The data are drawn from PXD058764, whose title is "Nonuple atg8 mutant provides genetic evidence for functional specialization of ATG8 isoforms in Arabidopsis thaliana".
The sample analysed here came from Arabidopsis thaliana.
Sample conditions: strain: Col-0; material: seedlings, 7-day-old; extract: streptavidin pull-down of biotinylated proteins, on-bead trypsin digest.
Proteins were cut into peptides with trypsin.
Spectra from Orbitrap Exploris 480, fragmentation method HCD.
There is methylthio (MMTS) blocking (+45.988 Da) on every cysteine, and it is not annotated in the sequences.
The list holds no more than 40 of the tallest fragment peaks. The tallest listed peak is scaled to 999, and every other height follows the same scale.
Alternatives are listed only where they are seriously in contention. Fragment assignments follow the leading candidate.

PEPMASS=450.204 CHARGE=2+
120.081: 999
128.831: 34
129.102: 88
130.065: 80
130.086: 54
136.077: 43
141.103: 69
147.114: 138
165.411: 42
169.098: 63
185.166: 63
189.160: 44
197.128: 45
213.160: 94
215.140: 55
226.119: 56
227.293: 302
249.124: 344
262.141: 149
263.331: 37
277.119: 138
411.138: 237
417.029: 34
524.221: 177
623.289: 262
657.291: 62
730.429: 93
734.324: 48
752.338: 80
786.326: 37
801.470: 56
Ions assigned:
y1 147.114
y2 262.141
y3 411.138
y4 524.221
y5 623.289
y6 752.338
b2 277.119
y1-H2O 129.102
y1-NH3 130.086
y6-H2O 734.324
a2 249.124
int VL-CO 185.166
int VL 213.160
immonium F 120.081
Putative peptide: FEVLCDK - very strong
Monoisotopic mass: 898.3929 Da
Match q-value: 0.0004